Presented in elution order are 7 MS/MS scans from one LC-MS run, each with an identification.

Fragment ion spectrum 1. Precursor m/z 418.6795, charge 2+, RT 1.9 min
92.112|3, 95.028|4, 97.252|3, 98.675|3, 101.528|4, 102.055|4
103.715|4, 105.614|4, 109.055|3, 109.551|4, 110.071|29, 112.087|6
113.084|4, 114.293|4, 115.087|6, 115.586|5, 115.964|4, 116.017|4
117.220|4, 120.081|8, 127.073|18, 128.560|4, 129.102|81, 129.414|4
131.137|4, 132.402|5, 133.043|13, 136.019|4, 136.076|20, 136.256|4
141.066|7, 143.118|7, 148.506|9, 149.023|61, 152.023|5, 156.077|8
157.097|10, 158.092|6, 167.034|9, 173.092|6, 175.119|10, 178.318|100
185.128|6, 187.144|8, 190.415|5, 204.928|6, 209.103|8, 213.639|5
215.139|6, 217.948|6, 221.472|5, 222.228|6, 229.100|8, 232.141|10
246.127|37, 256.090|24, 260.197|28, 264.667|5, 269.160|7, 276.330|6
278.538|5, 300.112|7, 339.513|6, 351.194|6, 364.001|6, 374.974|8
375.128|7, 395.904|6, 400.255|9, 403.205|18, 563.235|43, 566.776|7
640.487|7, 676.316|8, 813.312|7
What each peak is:
- y5, 563.24
- a2, 246.13
- y4, 403.21
- a1, 133.04
- y1, 175.12
- y2, 232.14
- y6, 676.32
- immonium R-NH3, 112.09
- y1-NH3, 158.09
Best match: C(+57.02)IC(+57.02)GNGR (strong)
PTMs: carbamidomethylation on C1 and carbamidomethylation on C3 | Error: +1.9 ppm | Cleavages seen: 5 of 6 | Taxon: Bos taurus | Measured neutral mass: 835.344 Da

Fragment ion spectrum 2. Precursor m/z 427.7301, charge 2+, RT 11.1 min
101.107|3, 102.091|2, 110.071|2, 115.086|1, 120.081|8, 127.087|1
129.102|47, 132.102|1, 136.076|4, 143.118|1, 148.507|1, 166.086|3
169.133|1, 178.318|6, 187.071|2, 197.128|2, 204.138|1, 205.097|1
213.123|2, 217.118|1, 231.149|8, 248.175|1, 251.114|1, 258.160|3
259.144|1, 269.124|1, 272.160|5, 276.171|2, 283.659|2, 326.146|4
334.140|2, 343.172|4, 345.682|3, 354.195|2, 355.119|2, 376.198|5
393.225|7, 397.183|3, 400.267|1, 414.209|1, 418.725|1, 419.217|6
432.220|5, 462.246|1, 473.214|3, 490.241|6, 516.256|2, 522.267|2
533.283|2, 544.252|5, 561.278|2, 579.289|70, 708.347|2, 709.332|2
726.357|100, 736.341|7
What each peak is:
- y6, 726.36
- y5, 579.29
- immonium F, 120.08
- y3, 393.23
- parent-NH3++, 419.22
- internal FGER, 490.24
- y3-NH3, 376.20
- internal GER, 343.17
- a1, 101.11
- y1, 166.09
- b2-H2O, 258.16
- y5-H2O, 561.28
- y6-NH3, 709.33
- internal GE, 187.07
- y6-H2O, 708.35
- y4, 522.27
- b2, 276.17
- internal FGE, 334.14
- internal GERA, 414.21
- b2-NH3, 259.14
- internal FG, 205.10
- a2, 248.18
- parent-H2O++, 418.73
Best match: KFGERAF (very strong)
PTMs: none | Error: +1.2 ppm | Cleavages seen: 5 of 6 | Taxon: Homo sapiens | Measured neutral mass: 853.446 Da

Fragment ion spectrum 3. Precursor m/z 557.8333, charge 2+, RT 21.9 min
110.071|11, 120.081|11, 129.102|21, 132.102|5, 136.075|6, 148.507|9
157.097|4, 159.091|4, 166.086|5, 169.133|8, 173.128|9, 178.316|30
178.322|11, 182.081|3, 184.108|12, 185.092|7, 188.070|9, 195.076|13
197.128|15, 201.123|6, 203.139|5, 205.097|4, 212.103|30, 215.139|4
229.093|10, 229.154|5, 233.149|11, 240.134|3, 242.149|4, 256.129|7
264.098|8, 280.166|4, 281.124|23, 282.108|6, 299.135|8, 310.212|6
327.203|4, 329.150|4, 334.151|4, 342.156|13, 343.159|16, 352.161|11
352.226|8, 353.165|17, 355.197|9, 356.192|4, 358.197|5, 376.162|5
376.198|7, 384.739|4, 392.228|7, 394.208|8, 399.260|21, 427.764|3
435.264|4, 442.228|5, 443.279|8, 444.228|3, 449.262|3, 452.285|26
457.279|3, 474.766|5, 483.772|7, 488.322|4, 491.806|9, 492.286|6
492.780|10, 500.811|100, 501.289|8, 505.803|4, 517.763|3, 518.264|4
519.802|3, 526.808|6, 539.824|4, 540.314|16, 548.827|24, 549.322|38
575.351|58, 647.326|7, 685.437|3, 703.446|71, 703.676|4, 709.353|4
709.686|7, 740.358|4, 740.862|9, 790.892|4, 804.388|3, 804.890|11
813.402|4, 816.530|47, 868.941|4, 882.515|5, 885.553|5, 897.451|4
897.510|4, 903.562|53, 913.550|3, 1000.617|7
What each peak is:
- y9++, 500.81
- y6, 703.45
- y5, 575.35
- y8, 903.56
- y7, 816.53
- parent-NH3++, 549.32
- b2, 212.10
- y8++, 452.29
- parent-H2O++, 548.83
- b3-H2O, 281.12
- b5, 540.31
- b2-NH3, 195.08
- a2, 184.11
- y2, 233.15
- internal SL-CO, 173.13
- y9-H2O++, 491.81
- y8-H2O++, 443.28
- y6++, 352.23
- b4-H2O, 394.21
- b3, 299.14
- b9-NH3++, 483.77
- b7++, 392.23
- y9, 1000.62
- internal PS, 185.09
- b9++, 492.29
- b3-NH3, 282.11
- internal SL, 201.12
- y8-H2O, 885.55
- b8, 882.52
- y1, 132.10
- y2-H2O, 215.14
- internal PS-CO, 157.10
- y4, 488.32
- y6-H2O, 685.44
Best match: NPSLKSRVTI (very strong)
PTMs: none | Error: +1.3 ppm | Cleavages seen: 9 of 9 | Measured neutral mass: 1113.652 Da

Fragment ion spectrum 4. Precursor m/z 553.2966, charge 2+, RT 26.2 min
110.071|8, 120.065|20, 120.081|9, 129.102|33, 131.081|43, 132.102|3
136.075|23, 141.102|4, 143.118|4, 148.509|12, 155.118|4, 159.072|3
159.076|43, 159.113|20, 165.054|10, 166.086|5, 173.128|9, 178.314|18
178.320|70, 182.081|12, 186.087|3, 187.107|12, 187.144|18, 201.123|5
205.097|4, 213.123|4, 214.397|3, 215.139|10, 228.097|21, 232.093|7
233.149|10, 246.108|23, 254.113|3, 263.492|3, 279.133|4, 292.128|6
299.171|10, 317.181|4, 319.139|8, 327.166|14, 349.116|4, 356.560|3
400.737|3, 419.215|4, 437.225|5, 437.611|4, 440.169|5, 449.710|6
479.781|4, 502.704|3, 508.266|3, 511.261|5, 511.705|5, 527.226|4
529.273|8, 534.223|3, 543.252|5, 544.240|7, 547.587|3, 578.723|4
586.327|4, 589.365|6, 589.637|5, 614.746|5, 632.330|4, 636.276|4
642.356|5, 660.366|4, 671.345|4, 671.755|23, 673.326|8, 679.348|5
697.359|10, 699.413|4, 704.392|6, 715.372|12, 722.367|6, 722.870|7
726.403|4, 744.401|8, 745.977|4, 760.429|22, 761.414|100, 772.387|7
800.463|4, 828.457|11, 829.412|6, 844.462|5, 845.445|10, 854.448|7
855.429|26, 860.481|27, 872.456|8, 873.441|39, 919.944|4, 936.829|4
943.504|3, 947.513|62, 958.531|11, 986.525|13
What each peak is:
- y7, 761.41
- y9, 947.51
- b2, 159.08
- a2, 131.08
- b9, 873.44
- y8, 860.48
- b9-H2O, 855.43
- b3, 246.11
- b3-H2O, 228.10
- y1, 120.07
- internal SV-CO, 159.11
- b4-H2O, 327.17
- b10, 986.53
- internal SV, 187.11
- a10, 958.53
- y2-H2O, 215.14
- a9, 845.45
- y2, 233.15
- internal VT-CO, 173.13
- b7, 673.33
- a8, 744.40
- b8, 772.39
- y6, 704.39
- y5, 589.37
- b9++, 437.23
- internal VT, 201.12
Best match: SASVGDRVTIT (very strong)
PTMs: none | Error: +1.0 ppm | Cleavages seen: 9 of 10 | Measured neutral mass: 1104.579 Da

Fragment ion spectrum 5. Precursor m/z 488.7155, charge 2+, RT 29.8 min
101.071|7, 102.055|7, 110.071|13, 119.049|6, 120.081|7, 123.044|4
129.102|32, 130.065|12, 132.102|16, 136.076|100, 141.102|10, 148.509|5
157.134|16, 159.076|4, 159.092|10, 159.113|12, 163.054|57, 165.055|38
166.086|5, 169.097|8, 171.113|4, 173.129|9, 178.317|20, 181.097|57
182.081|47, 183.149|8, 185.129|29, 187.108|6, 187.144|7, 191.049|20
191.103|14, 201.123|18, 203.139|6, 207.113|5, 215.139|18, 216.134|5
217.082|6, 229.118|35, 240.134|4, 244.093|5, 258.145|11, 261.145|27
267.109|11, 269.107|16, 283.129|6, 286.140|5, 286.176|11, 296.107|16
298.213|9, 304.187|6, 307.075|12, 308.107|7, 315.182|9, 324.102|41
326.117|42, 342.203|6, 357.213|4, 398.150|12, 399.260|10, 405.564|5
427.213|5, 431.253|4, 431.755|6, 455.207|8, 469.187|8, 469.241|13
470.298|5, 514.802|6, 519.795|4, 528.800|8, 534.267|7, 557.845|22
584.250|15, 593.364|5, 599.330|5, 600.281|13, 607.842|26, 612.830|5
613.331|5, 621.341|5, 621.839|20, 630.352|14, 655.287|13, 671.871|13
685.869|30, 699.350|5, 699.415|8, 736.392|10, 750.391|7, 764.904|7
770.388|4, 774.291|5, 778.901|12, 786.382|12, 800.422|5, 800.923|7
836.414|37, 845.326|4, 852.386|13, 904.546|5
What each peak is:
- a2, 163.05
- y2-H2O, 185.13
- b2, 191.05
- y1, 132.10
- immonium H, 110.07
- y5, 600.28
- y4, 469.24
- y7, 786.38
- immonium E, 102.06
- y2, 203.14
- y6, 699.35
- b7, 774.29
- b8, 845.33
Best match: SCSVMHEAL (strong)
PTMs: none | Error: +1.1 ppm | Cleavages seen: 6 of 8 | Measured neutral mass: 975.416 Da

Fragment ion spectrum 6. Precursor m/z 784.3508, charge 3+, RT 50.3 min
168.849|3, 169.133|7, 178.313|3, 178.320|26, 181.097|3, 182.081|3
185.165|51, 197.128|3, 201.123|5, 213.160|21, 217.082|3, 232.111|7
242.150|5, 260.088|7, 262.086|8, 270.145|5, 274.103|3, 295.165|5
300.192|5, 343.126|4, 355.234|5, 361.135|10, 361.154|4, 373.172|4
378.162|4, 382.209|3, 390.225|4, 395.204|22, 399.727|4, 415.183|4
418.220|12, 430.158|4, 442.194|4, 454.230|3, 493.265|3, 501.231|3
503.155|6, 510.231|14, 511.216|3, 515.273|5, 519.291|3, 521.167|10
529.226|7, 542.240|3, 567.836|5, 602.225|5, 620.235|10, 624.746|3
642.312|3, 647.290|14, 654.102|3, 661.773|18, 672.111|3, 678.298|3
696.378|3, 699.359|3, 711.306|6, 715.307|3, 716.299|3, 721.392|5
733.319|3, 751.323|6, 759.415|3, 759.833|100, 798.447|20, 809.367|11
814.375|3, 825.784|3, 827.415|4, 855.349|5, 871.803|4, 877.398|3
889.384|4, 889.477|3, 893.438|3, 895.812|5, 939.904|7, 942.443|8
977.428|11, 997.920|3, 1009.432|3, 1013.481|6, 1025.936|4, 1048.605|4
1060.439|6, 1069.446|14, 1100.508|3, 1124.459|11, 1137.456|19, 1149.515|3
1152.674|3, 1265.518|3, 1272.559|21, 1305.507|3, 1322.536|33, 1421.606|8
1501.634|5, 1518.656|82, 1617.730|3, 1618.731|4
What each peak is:
- y13++, 759.83
- y13, 1518.66
- a2, 185.17
- y11, 1322.54
- y3, 395.20
- b2, 213.16
- y9, 1137.46
- y11++, 661.77
- y5, 647.29
- y4, 510.23
- y19++, 1069.45
- y8, 977.43
- y14++, 809.37
- internal SGDT, 361.14
- internal TC(+57.02), 262.09
- y12, 1421.61
- internal SGD, 260.09
- internal VP-CO, 169.13
- y16++, 939.90
- y12++, 711.31
- y13-NH3++, 751.32
- y19-H2O++, 1060.44
- b3, 300.19
- internal LS, 201.12
- y13-NH3, 1501.63
- internal TC(+57.02)V, 361.15
- y14 iso1, 1618.73
- y15++, 889.38
- internal LSGD, 373.17
- y18++, 1025.94
- y14, 1617.73
- b8-H2O, 814.38
- internal PVGQ, 382.21
- internal VP, 197.13
- y1, 182.08
- b7-H2O, 715.31
- internal PVGQC(+57.02), 542.24
- y10, 1265.52
- y11-NH3, 1305.51
- internal GDT, 274.10
- b7, 733.32
- b5-H2O, 454.23
- y10-NH3++, 624.75
- internal DT, 217.08
Best match: VLSGDTC(+57.02)VPVGQC(+57.02)GC(+57.02)LHDGRY via the M+1 peak (very strong)
PTMs: carbamidomethylation on C7, carbamidomethylation on C13 and carbamidomethylation on C15 | Cleavages seen: 15 of 20 | Taxon: Homo sapiens | Measured neutral mass: 2350.031 Da (M+1 peak)

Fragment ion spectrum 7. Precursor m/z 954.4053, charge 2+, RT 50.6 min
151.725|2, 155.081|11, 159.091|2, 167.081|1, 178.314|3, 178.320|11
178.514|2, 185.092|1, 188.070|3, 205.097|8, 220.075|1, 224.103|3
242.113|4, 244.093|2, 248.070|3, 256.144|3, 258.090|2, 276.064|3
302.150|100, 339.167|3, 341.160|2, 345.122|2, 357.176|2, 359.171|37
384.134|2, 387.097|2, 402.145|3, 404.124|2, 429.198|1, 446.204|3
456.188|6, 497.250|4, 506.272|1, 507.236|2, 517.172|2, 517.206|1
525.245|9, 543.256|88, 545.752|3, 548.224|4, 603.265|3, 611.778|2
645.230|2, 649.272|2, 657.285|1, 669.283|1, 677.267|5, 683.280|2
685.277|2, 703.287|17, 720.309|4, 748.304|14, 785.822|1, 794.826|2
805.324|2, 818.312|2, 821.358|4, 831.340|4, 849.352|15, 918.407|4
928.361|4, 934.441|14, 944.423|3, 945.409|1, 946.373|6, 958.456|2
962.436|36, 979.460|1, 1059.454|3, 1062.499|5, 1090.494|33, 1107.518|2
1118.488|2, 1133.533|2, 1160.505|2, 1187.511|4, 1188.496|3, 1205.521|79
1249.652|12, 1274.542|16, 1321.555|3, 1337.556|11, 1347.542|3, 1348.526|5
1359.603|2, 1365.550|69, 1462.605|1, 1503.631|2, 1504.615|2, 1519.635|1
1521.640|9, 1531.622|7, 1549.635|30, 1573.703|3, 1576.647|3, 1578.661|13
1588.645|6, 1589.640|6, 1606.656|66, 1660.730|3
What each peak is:
- y2, 302.15
- y5, 543.26
- b11, 1205.52
- b12, 1365.55
- b15, 1606.66
- y3, 359.17
- b9, 962.44
- b10, 1090.49
- b14, 1549.64
- y6, 703.29
- b8, 849.35
- a9, 934.44
- b7, 748.30
- a15, 1578.66
- a12, 1337.56
- internal GP, 155.08
- a14, 1521.64
- y5-H2O, 525.25
- y1, 205.10
- b14-H2O, 1531.62
- b15-NH3, 1589.64
- y8, 946.37
- b15-H2O, 1588.65
- b6, 677.27
- a10, 1062.50
- b12-NH3, 1348.53
- a7, 720.31
- b5, 548.22
- b8-H2O, 831.34
- y8-H2O, 928.36
- internal PSG, 242.11
- a8, 821.36
- b11-H2O, 1187.51
- internal PSG-H2O, 224.10
- y4, 446.20
- y15, 1660.73
- internal PSGP, 339.17
- internal DC(+57.02), 276.06
- b2, 248.07
- y14, 1573.70
- b12-H2O, 1347.54
- y9, 1059.45
- b11++, 603.27
- internal C(+57.02)PSG, 402.15
- b10++, 545.75
- b9-H2O, 944.42
- b11-NH3, 1188.50
- a6, 649.27
- y7, 818.31
- internal QDC(+57.02), 404.12
- immonium W, 159.09
- y10, 1160.51
- internal C(+57.02)PS, 345.12
- internal QD, 244.09
- internal LQD, 357.18
- b12++, 683.28
- y3-H2O, 341.16
- b15-H2O++, 794.83
- y6-H2O, 685.28
- internal C(+57.02)P, 258.09
- b13, 1462.61
- internal PS-H2O, 167.08
- internal PS, 185.09
- internal LQDC(+57.02), 517.21
- a2, 220.08
Best match: SC(+57.02)SGREATLQDC(+57.02)PSGPW (very strong)
PTMs: carbamidomethylation on C2 and carbamidomethylation on C12 | Error: +1.2 ppm | Cleavages seen: 14 of 16 | Taxon: Homo sapiens | Measured neutral mass: 1906.796 Da

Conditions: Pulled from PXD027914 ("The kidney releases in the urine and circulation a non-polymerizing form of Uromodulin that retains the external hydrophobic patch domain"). Organism of origin: Homo sapiens. The sample: method: Orbitrap Fusion Lumos, chymotrypsin digest, EThcD. Proteins were digested with chymotrypsin. MS/MS fragmentation: HCD.